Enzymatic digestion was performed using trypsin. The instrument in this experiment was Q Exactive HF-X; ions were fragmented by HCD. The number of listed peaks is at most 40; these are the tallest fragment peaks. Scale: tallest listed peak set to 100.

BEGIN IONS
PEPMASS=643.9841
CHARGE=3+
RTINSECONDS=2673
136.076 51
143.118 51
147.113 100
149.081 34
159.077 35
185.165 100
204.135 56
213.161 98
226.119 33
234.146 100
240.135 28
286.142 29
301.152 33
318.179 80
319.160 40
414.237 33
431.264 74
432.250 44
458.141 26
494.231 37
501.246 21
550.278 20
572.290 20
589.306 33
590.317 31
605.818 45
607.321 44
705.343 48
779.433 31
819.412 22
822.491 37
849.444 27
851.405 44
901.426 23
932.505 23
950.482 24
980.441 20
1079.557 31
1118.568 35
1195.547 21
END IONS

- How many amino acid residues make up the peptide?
  Peptide length = 16 residues.

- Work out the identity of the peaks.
  147.113 [y1]; 234.146 [y2]; 494.231 [y4]; 607.321 [y5]; 849.444 [y7]; 950.482 [y8]; 1079.557 [y9]; 901.426 [y15^2]; 589.306 [b5]; 851.405 [b7]; 980.441 [b8]; 1195.547 [b10]; 932.505 [y8-H2O]; 501.246 [b4-NH3]; 572.290 [b5-NH3]

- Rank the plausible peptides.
  KFQNAFDETNKLMESK
Match probability: 99%

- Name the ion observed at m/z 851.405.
  Peak m/z 851.405 -> b7: the first 7 residues (KFQNAFD), charge 1+.

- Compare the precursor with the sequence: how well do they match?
  Error +0.1 ppm vs. calculated m/z 643.9840.